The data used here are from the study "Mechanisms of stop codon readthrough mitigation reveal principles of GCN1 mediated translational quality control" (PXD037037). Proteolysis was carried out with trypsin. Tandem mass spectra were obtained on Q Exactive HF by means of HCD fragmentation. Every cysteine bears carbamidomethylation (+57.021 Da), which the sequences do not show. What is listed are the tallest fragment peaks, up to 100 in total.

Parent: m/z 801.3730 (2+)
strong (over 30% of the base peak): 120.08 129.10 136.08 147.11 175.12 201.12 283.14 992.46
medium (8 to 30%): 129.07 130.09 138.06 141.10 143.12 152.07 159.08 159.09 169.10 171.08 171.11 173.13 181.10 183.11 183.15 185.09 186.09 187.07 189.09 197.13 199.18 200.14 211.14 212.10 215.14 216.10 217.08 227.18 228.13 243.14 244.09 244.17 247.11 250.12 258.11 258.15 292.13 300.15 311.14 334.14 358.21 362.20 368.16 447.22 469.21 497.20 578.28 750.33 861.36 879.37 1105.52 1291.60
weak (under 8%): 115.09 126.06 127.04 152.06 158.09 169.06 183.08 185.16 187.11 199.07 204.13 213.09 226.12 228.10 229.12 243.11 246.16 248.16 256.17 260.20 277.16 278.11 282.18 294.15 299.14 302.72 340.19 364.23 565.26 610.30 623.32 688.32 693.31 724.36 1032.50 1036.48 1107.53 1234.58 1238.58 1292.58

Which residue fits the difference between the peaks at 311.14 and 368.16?
Measured gap 57.02 versus residue mass 57.02: a match to glycine (G).

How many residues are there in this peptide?
It has 14 residues.

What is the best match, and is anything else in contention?
- YFGEILEGDSENTK | confident

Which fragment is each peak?
120.08 imm. F
129.10 y1-H2O
130.09 y1-NH3
136.08 imm. Y
147.11 y1
248.16 y2
283.14 a2
300.15 internal GEI
311.14 b2
334.14 internal FGE
362.20 y3
368.16 b3
447.22 internal FGEI
469.21 a4
497.20 b4
578.28 y5
693.31 y6
750.33 y7
861.36 y8-H2O
879.37 y8
992.46 y9
1234.58 y11
1291.60 y12